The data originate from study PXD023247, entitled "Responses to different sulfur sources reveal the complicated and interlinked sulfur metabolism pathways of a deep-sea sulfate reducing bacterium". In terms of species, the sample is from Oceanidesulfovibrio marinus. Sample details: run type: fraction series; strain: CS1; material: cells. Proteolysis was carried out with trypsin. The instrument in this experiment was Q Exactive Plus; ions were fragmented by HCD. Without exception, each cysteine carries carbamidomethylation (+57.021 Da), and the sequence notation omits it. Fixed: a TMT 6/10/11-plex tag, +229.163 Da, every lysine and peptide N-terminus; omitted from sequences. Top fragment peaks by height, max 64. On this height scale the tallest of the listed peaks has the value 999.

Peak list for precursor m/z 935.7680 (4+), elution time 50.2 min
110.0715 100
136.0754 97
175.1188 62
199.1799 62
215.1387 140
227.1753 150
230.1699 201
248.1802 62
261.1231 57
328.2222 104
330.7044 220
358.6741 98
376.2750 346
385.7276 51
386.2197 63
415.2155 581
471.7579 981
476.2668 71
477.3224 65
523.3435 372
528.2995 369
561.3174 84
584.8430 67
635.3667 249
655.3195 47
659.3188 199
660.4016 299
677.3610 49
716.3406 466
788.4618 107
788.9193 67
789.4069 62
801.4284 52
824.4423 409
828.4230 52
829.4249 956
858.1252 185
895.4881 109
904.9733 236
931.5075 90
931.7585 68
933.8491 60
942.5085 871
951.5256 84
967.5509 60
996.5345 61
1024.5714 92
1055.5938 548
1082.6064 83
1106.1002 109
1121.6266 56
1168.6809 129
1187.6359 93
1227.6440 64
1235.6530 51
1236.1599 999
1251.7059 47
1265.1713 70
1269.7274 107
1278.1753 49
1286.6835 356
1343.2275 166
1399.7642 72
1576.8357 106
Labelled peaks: 376.2750 is y1, 523.3435 is y2, 660.4016 is y3, 330.7044 is y3 2+, 788.4618 is y4, 951.5256 is y5, 476.2668 is y5 2+, 1121.6266 is y7, 561.3174 is y7 2+, 1576.8357 is y11, 788.9193 is y11 2+, 967.5509 is y12 2+, 1024.5714 is y13 2+, 1106.1002 is y14 2+, 1187.6359 is y15 2+, 1236.1599 is y16 2+, 824.4423 is y16 3+, 1286.6835 is y17 2+, 858.1252 is y17 3+, 1343.2275 is y18 2+, 1399.7642 is y19 2+, 659.3188 is b5, 716.3406 is b6, 829.4249 is b7, 942.5085 is b8, 1055.5938 is b9, 1168.6809 is b10, 1269.7274 is b11, 1082.6064 is b16 2+, 386.2197 is y4-NH3 2+, 1227.6440 is y16-NH3 2+, 1278.1753 is y17-NH3 2+, 1251.7059 is b11-H2O, 801.4284 is a7, 931.5075 is parent-NH3 4+, 199.1799 is LL-CO internal, 215.1387 is IT internal, 227.1753 is LL internal, 261.1231 is PY internal, 328.2222 is LIT internal, 635.3667 is YNK internal, 895.4881 is PYYNK internal, 110.0715 is H immonium, 136.0754 is Y immonium, 230.1699 is whole tag, 931.7585 is parent-NH3 4+ isotope
Possible sequences:
* DAGADGLLLITPYYNKPTQEGLYQHFK: 99%
Mods: only the fixed ones; Calculated mass: 3739.0230 Da; Matched intensity: 76%; Bond coverage: 18 of 26; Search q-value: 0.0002; Taxon: Oceanidesulfovibrio marinus